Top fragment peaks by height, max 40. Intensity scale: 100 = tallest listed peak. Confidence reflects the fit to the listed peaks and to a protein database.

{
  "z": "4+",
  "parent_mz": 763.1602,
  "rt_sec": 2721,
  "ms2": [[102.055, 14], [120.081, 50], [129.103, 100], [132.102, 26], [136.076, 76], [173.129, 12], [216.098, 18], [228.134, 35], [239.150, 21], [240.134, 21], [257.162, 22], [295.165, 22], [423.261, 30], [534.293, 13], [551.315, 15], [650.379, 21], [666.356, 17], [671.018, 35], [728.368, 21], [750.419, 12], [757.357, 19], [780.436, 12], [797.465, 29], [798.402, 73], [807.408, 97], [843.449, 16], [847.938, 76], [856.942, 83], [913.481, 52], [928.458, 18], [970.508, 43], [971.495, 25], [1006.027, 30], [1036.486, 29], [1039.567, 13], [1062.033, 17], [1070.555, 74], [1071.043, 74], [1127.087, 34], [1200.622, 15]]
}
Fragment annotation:
y(1): 132.10
y(2): 295.17
y(3): 423.26
y(4): 551.32
y(5): 650.38
y(6): 797.47
b(14)^2: 728.37
b(16)^2: 807.41
b(17)^2: 856.94
b(18)^2: 913.48
b(19)^2: 970.51
b(20)^2: 1006.03
b(20)^3: 671.02
b(21)^2: 1070.56
b(22)^2: 1127.09
b(23)^2: 1200.62
y(4)-NH3: 534.29
y(6)-NH3: 780.44
b(16)-H2O^2: 798.40
b(17)-H2O^2: 847.94
b(21)-NH3^2: 1062.03
NT internal: 216.10
LN internal: 228.13
QK internal: 257.16
E immonium: 102.06
F immonium: 120.08
Y immonium: 136.08
Putative IDs:
- YTALEHNTIRGAAGASVLNAELFVQKYL	0.90
Mods: none; Chemical formula: C138H217N37O41; Monoisotopic mass: 3048.6033 Da; Share of listed intensity explained: 73%; Bonds covered: 13 of 27; Protein's organism: Methanococcus maripaludis; Neutral mass: 3048.612 Da

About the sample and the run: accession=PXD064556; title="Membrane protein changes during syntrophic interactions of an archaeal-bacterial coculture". Species in the dataset: Nitratidesulfovibrio vulgaris str. Hildenborough and Methanococcus maripaludis S2. The sample: treatment: monoculture; material: whole cells; medium: CCMA medium, anaerobic, 37 °C; time: stationary phase. Digestion of the proteins employed trypsin. MS instrument: Orbitrap Exploris 480 | fragmentation: HCD.